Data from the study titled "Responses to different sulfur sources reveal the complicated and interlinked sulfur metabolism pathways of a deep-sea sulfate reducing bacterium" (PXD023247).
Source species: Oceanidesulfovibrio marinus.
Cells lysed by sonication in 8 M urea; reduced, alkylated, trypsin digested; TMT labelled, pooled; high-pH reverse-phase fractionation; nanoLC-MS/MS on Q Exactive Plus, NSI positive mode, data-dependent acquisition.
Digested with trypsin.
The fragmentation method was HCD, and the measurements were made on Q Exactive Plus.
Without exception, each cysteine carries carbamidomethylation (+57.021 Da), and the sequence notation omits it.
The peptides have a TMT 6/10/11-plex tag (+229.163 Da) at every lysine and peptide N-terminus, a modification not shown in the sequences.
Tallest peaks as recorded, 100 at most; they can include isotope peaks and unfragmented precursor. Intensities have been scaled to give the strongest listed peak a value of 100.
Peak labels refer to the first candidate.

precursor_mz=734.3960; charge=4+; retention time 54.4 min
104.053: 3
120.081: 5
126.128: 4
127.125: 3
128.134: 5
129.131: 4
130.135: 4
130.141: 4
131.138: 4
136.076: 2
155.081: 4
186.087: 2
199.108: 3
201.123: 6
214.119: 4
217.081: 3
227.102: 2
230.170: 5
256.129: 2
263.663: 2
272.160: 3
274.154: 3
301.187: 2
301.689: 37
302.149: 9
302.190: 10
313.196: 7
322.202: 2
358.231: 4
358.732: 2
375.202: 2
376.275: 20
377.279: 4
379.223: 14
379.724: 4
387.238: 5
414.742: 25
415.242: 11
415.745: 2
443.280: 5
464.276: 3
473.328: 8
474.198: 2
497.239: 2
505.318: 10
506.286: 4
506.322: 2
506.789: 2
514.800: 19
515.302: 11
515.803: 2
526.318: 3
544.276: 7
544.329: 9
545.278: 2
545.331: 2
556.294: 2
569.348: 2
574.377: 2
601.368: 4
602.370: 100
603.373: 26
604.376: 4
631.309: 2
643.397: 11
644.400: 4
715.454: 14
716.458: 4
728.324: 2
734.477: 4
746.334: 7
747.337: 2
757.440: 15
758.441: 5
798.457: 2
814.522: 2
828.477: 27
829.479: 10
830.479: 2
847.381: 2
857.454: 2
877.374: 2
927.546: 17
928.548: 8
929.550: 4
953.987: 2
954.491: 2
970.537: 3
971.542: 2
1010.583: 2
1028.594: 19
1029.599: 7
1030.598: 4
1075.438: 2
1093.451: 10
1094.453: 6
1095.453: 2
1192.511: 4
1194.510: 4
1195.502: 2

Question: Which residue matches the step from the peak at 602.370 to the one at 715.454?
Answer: Gap of 113.084 observed, consistent with residue mass 113.084 for leucine or isoleucine (L/I).

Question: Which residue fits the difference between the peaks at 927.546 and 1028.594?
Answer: Between the peaks lies a gap of 101.048, matching threonine (T), for which the residue mass is 101.048.

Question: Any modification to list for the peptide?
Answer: The answer is no.

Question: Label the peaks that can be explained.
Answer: 376.275 = y1 +K, 505.318 = y2 +E, 602.370 = y3 +P, 301.689 = y3 2+, 715.454 = y4 +L, 358.231 = y4 2+, 814.522 = y5 +V, 953.987 = y15 2+, 443.280 = b2 +NV, 544.329 = b3 +T, 643.397 = b4 +V, 757.440 = b5 +N, 828.477 = b6 +A, 927.546 = b7 +V, 1028.594 = b8 +T, 526.318 = b3-H2O, 1010.583 = b8-H2O, 155.081 = int. PG, 186.087 = int. NA, 199.108 = int. TP, 201.123 = int. VT, 214.119 = int. VN, 217.081 = int. ES, 227.102 = int. PE, 256.129 = int. TPG, 272.160 = int. AVT, 302.149 = int. PGF, 544.276 = int. PGFIE, 631.309 = int. PGFIES, 104.053 = M immonium, 120.081 = F immonium, 230.170 = tag ion, 126.128 = reporter ion, 127.125 = reporter ion, 128.134 = reporter ion, 129.131 = reporter ion, 130.135 = reporter ion, 130.141 = reporter ion, 131.138 = reporter ion, 302.190 = y3 2+ iso1, 358.732 = y4 2+ iso1, 377.279 = y1 iso1, 506.322 = y2 iso1, 545.278 = int. PGFIE iso1, 545.331 = b3 iso1, 603.373 = y3 iso1, 604.376 = y3 iso2, 644.400 = b4 iso1, 716.458 = y4 iso1, 758.441 = b5 iso1, 829.479 = b6 iso1, 830.479 = b6 iso2, 928.548 = b7 iso1, 929.550 = b7 iso2, 954.491 = y15 2+ iso1, 1029.599 = b8 iso1, 1030.598 = b8 iso2

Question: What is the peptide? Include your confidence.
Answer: NVTVNAVTPGFIESDMTDVLPEK
Assignment confidence: 99%

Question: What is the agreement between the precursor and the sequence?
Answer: Expected m/z 734.3938; deviation +3.0 ppm.

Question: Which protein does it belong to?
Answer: 3-oxoacyl-[acyl-carrier-protein] reductase (fabG, A0ABX6NDE0), residues 177 to 199 (other genes whose proteins hold it: 1).

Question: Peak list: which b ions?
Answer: b2, b3, b4, b5, b6, b7 and b8.

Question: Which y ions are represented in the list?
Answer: y1, y2, y3, y4, y5 and y15.